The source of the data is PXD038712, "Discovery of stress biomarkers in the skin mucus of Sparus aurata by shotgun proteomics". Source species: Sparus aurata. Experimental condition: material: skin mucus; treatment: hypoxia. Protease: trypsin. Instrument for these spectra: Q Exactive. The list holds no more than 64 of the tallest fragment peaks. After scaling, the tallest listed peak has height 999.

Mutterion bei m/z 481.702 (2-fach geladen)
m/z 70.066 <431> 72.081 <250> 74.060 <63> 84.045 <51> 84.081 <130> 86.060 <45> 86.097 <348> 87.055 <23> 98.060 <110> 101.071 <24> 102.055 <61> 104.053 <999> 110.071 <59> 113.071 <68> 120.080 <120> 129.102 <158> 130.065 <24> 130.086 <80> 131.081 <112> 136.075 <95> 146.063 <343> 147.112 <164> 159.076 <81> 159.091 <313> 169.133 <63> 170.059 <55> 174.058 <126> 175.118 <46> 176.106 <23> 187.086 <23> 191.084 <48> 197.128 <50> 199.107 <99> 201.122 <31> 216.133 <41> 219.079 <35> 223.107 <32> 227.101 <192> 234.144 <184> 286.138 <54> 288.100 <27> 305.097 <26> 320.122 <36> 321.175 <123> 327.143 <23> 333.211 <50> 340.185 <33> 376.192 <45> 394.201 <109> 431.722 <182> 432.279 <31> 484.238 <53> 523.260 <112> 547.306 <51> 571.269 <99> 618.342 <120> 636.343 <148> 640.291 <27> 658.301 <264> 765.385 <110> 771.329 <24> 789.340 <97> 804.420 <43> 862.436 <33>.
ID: [Acetyl]-MMSSYSSK
Reliability: 0.99
Mods: acetylation on the N-terminus
Theoretical neutral mass: 961.3885 Da
Share of listed intensity explained: 43%
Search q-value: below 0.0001
Measured neutral mass: 961.389 Da
Order not shown by the fragments: none
What each peak is: Imm-K-NH3 84.081 | Imm-M 104.053 | y1-H2O 129.102 | y1-NH3 130.086 | Imm-Y 136.075 | a1 146.063 | y1 147.112 | b1 174.058 | y2-H2O 216.133 | y2 234.144 | y5++ 286.138 | b2 305.097 | y3 321.175 | y4 484.238 | y5 571.269 | y6-H2O 640.291 | y6 658.301 | y7-H2O 771.329 | y7 789.340
Further peaks fit a co-eluting peptide: VPEIFSNR, 2+, precursor 481.26. Ions: y1 175.118 | b2 197.128 | y3 376.192 | y4 523.260 | y5 636.343 | y6 765.385 | y7 862.436